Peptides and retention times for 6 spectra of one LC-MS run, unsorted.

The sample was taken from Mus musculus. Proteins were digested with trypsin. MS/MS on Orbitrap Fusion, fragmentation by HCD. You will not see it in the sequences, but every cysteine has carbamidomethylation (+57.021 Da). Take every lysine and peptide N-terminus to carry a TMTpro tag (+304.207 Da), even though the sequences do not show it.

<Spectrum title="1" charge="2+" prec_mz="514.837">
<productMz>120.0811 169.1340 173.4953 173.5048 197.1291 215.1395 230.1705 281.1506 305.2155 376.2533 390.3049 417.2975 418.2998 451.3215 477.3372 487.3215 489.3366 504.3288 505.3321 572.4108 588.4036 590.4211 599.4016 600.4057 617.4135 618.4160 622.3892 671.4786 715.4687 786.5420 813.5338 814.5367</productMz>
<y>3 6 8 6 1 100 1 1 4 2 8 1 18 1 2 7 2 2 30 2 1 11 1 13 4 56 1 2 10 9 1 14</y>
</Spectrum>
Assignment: LSLPVPV
Match probability: 0.85
Competing matches: ISLPVPV (prob. 0.10)
Peaks accounted for (top candidate):
  197.13 y_2-H2O
  215.14 y_2
  305.22 whole tag
  390.30 a_1
  418.30 b_1
  477.34 a_2
  487.32 b_2-H2O
  505.33 b_2
  590.42 a_3
  600.41 b_3-H2O
  618.42 b_3
  715.47 b_4
  786.54 a_5
  814.54 b_5
Retention time: 283.7 min

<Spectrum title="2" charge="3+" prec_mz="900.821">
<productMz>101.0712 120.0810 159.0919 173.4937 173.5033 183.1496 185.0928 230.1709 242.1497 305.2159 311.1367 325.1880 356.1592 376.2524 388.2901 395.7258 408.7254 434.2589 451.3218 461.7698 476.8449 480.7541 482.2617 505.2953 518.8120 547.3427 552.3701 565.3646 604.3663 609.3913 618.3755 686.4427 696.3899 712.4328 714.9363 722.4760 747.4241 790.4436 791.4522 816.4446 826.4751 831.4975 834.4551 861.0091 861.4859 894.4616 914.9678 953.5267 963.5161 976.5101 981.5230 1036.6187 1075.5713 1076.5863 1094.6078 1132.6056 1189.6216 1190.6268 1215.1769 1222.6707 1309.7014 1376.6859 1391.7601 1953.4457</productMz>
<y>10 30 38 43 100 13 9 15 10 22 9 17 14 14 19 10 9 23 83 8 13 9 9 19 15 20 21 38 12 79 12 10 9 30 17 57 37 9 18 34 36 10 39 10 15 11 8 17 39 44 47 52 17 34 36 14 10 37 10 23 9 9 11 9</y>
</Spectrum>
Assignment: AELESFLQSPSGNPLNFNK
Match probability: 0.99
Peaks accounted for:
  101.07 imm. Q
  120.08 imm. F
  185.09 internal-SP
  242.15 internal-LQ
  305.22 whole tag
  325.19 internal-NPL
  356.16 internal-PSGN
  376.25 b_1
  451.32 y_1
  461.77 y_5-NH3^2+
  505.30 b_2
  518.81 y_6^2+
  565.36 y_2
  618.38 b_3
  696.39 y_10^2+
  712.43 y_3
  747.42 b_4
  816.44 b_5-H2O
  826.48 y_4
  834.46 b_5
  953.53 a_6
  963.52 b_6-H2O
  981.52 b_6
  1036.62 y_6
  1094.61 b_7
  1222.67 b_8
  1309.70 b_9
  1391.76 y_10
Probable co-eluting peptide: EIGWADVGGWTGQGGSILGTK, charge 3, m/z 899.82; its peaks: b_2 547.34, y_2 552.37, b_3 604.37, y_3 609.39, y_4 722.48, b_4 790.44, b_5 861.49, b_6 976.51, b_7 1075.57, b_8 1132.61, b_9 1189.62
Retention time: 283.9 min

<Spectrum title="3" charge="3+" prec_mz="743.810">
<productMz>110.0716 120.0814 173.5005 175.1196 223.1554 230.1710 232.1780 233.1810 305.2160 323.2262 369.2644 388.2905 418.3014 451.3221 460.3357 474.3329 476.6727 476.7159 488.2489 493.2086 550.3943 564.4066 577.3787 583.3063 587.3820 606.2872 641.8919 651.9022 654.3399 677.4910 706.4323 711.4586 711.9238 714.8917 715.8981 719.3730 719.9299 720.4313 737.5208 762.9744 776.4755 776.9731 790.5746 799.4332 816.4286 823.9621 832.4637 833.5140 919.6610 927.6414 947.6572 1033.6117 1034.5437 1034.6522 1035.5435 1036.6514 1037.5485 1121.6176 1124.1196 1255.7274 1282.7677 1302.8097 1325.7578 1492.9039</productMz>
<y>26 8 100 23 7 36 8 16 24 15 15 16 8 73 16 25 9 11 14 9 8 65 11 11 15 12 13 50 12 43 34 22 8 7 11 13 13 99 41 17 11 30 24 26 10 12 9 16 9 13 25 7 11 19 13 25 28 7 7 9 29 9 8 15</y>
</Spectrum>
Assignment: KPIPEEHLILK
Match probability: 0.99
Peaks accounted for:
  110.07 imm. H
  305.22 whole tag
  369.26 b_1^2+
  451.32 y_1
  474.33 b_3^2+
  493.21 internal-PEEH
  564.41 y_2
  587.38 b_5^2+
  606.29 internal-PEEHL
  641.89 y_8^2+
  651.90 b_6^2+
  677.49 y_3
  711.92 b_7-NH3^2+
  719.37 internal-PEEHLI
  720.43 b_7^2+
  737.52 b_1
  776.97 b_8^2+
  790.57 y_4
  833.51 b_9^2+
  919.66 a_3
  927.64 y_5
  947.66 b_3
  1282.77 y_8
  1492.90 y_10
Retention time: 115.0 min

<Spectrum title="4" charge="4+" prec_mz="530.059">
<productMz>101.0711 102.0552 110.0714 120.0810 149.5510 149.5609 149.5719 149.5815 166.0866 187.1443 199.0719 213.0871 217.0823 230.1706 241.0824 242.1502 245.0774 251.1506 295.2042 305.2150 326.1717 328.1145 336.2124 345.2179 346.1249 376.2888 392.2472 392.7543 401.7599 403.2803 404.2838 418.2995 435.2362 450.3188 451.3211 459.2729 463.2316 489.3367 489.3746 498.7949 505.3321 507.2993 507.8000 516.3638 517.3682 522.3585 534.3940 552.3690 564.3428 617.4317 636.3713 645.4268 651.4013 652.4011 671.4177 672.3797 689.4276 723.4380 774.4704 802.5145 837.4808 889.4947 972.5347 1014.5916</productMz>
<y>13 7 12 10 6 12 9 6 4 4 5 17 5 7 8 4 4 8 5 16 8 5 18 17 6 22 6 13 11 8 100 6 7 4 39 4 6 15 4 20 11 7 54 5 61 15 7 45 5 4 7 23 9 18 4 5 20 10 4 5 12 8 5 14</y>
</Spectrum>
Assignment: VLQEDTLPDLHTK
Match probability: 0.99
Peaks accounted for:
  101.07 imm. Q
  102.06 imm. E
  110.07 imm. H
  199.07 internal-DT-H2O
  213.09 internal-PD
  217.08 internal-DT
  242.15 internal-LQ
  245.08 internal-ED
  251.15 internal-LH
  305.22 whole tag
  326.17 internal-LPD
  328.11 internal-EDT-H2O
  336.21 y_3-H2O^2+
  345.22 y_3^2+
  346.12 internal-EDT
  376.29 a_1
  392.75 y_4-H2O^2+
  401.76 y_4^2+
  404.28 b_1
  451.32 y_1
  459.27 y_5^2+
  463.23 internal-PDLH
  489.37 a_2
  498.79 y_6-H2O^2+
  507.80 y_6^2+
  517.37 b_2
  552.37 y_2
  564.34 y_7^2+
  617.43 a_3
  645.43 b_3
  671.42 y_3-H2O
  672.38 y_9^2+
  689.43 y_3
  774.47 b_4
  802.51 y_4
  889.49 b_5
  972.53 b_6-H2O
  1014.59 y_6
Retention time: 141.7 min

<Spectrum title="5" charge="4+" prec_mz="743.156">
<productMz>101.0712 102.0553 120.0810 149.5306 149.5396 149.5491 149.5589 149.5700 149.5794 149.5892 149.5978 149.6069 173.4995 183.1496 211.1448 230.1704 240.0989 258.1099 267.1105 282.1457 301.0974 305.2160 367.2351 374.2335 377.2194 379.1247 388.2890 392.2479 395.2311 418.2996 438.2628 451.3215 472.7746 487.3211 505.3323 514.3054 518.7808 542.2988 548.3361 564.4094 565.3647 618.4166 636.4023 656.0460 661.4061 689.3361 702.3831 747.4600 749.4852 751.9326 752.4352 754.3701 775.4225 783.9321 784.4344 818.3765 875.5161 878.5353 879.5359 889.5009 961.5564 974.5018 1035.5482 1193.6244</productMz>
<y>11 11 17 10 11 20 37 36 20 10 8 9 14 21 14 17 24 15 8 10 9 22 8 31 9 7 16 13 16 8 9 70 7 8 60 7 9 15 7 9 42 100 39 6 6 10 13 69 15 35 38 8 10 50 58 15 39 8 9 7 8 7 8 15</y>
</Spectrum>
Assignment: SLIEQCSAPLPPSIFM[+15.9949]ELANK
Match probability: 0.99
Peaks accounted for:
  101.07 imm. Q
  102.06 imm. E
  120.08 imm. F
  183.15 internal-PL-CO
  211.14 internal-PL
  240.10 internal-EQ-H2O
  258.11 internal-EQ
  282.15 internal-PPS
  305.22 whole tag
  392.25 b_1
  395.23 internal-LPPS
  451.32 y_1
  487.32 b_2-H2O
  505.33 b_2
  542.30 internal-PPSIF
  548.34 y_2-NH3
  565.36 y_2
  618.42 b_3
  636.40 y_3
  689.34 internal-PPSIFM[+15.9949]
  747.46 b_4
  749.49 y_4
  751.93 y_11-CH4SO^2+
  752.44 y_11-CH4SO^2+ 13C
  775.42 y_11-NH3^2+
  783.93 y_11^2+
  784.43 y_11^2+ 13C
  875.52 b_5
  878.54 y_5
  1035.55 b_6
  1193.62 b_8
Retention time: 303.9 min

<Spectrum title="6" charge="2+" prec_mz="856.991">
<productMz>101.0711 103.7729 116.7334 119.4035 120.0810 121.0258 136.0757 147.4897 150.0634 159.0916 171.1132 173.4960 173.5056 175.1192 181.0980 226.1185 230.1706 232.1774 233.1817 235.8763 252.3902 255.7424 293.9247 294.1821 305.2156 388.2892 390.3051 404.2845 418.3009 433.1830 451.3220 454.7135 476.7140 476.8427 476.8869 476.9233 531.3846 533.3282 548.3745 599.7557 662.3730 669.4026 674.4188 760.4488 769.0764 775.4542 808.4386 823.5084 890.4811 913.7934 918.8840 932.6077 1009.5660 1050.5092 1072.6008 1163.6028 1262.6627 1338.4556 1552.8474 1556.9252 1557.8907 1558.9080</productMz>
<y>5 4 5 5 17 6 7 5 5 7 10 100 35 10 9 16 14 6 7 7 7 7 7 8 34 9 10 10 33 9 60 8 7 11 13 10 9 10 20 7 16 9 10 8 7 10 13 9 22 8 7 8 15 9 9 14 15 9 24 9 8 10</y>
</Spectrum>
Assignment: LDELDCLVK
Match probability: 0.99
Peaks accounted for:
  305.22 whole tag
  390.31 a_1
  418.30 b_1
  451.32 y_1
  533.33 b_2
  662.37 b_3
  775.45 b_4
  823.51 y_4
  890.48 b_5
  1050.51 b_6
  1163.60 b_7
  1262.66 b_8
Retention time: 228.7 min